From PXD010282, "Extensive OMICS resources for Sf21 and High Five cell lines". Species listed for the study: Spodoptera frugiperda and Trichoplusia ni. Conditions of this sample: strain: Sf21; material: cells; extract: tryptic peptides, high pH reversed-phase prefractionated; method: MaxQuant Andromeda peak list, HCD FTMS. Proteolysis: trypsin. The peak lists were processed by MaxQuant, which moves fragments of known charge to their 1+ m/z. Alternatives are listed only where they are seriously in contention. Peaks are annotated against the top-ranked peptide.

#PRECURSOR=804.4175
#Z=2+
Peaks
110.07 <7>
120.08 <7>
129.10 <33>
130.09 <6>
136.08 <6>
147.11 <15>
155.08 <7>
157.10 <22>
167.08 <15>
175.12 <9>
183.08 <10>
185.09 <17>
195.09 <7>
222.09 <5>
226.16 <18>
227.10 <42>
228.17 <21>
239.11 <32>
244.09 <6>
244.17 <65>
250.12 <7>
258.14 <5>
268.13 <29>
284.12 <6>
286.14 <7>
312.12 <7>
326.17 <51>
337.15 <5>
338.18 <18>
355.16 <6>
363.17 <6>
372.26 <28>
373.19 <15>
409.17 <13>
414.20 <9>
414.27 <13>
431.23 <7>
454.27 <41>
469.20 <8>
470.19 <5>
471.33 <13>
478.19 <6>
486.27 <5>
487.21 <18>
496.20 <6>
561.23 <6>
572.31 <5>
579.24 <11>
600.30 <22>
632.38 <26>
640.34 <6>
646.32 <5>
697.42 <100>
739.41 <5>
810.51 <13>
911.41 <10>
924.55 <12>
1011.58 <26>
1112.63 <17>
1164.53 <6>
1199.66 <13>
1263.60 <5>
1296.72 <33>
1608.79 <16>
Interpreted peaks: y1 +K (147.11), y2 +P (244.17), y3 +K (372.26), y4 +V (471.33), y6 +PE (697.42), y7 +I (810.51), y8 +N (924.55), y9 +S (1011.58), y10 +T (1112.63), y11 +S (1199.66), y12 +P (1296.72), b2 +(-17.03)-QA (183.08), b3 +E (312.12), b4 +P (409.17), b5 +S (496.20), b9 (911.41), y1-H2O (129.10), y1-NH3 (130.09), y2-H2O (226.16), y8-NH3++ (454.27), b5-H2O (478.19), b6-H2O (579.24), a2 (155.08), a3 (284.12), internal-PS-CO (157.10), internal-PS-H2O (167.08), internal-PS (185.09), internal-EP (227.10), internal-VK (228.17), internal-PST-H2O (268.13), internal-PST (286.14), internal-PEV (326.17), internal-PSTSN (487.21), internal-PSTSNI (600.30)
Top hit: (-17.03)-QAEPSTSNIPEVKPK
Posterior probability: 0.99
PTMs: cyclisation to pyroglutamate on the N-terminus
Mass error: +0.1 ppm
Species: Spodoptera frugiperda
Precursor neutral mass: 1606.820 Da